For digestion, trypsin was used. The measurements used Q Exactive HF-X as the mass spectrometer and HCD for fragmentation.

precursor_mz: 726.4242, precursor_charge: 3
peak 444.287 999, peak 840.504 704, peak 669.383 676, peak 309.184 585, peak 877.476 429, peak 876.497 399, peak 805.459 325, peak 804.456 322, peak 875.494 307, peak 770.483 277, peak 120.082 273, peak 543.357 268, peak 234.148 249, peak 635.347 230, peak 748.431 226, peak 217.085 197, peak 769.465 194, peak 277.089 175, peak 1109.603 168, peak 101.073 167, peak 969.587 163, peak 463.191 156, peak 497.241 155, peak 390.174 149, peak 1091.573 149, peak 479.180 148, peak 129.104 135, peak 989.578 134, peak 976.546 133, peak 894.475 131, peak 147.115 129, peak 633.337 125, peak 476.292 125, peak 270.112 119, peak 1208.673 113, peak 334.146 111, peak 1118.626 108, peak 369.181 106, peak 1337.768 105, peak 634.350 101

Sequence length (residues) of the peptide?
Number of residues: 21.

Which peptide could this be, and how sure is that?
KSLIQQAAPN[Deamidated]GVQANIVPISK (95%)

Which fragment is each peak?
mz,ion
147.12,y(1) +K
234.15,y(2) +S
444.29,y(4) +PI
543.36,y(5) +V
770.48,y(7) +NI
969.59,y(9) +QA
1337.77,y(13)
669.38,y(13)++
804.46,y(16)++ +QAA
769.47,b(7)
840.50,b(8) +A
1109.60,b(11) +PN[Deamidated]G
1208.67,b(12) +V
129.10,y(1)-H2O
476.29,y(9)-H2O++
270.11,int(PN[Deamidated]G)
369.18,int(PN[Deamidated]GV)
497.24,int(PN[Deamidated]GVQ)
101.07,imm(Q)

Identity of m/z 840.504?
mz=840.504; ion=b(8); description=the first 8 residues (KSLIQQAA), charge 1+